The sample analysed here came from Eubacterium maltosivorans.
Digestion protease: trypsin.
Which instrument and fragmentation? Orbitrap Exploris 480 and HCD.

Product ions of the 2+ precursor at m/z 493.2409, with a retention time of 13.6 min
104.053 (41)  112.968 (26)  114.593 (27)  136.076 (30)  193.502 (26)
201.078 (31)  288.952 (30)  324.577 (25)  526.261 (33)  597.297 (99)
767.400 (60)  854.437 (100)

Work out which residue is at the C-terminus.
Residue: arginine (R).

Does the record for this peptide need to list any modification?
No, nothing to report.

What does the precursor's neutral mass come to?
The calculation (m/z − 1.00728) × 2 returns 984.467 Da.

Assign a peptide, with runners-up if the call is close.
1) MSGIASYTR [99%]

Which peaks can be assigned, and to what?
mz,ion
104.05,Imm-M
136.08,Imm-Y
526.26,y(4)
597.30,y(5)
767.40,y(7)
854.44,y(8)

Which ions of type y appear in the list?
y4, y5, y7 and y8.